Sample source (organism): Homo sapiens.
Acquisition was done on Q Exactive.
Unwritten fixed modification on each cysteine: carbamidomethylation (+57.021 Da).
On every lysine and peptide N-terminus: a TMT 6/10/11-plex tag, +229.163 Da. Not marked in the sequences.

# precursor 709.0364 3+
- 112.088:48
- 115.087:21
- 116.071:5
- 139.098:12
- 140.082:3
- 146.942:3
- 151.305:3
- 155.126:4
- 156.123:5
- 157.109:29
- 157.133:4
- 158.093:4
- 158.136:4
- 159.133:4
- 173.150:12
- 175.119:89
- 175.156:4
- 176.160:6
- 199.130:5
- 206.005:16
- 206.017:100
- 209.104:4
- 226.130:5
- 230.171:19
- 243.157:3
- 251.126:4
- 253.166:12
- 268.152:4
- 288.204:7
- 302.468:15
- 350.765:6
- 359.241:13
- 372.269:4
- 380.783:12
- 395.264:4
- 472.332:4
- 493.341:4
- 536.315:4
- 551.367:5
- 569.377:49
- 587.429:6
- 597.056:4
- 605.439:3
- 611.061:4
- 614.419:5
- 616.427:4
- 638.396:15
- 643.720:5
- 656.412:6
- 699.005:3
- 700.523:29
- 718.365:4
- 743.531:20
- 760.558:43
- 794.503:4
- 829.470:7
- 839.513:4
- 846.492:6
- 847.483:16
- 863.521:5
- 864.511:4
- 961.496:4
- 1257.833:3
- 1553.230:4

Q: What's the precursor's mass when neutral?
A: Result 2124.087 Da; calc: (m/z − 1.00728) × 3.

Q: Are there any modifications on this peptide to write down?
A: Yes. Present: phosphorylation on S3, phosphorylation on S5 and phosphorylation on S7.

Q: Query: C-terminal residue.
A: That is arginine (R).

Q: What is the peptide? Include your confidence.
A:
  KRS[+79.9663]RS[+79.9663]RS[+79.9663]PLAIR	0.99

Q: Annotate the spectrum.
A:
ion	m/z
y1	175.119
y5	569.377
Imm-R-NH3	112.088
y1-H2O	157.109
b2	743.531
whole tag	230.171
y6-H3PO4	638.396
y3	359.241
y2	288.204
b1	587.429
y7-H3PO4	794.503
y8-H3PO4	961.496
y1-NH3	158.093
b2²⁺	372.269
y6-H2O	718.365
internal PLAI	395.264

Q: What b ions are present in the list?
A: b1 and b2.

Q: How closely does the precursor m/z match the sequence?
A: That is an error of -0.7 ppm, since the calculated m/z is 709.0369.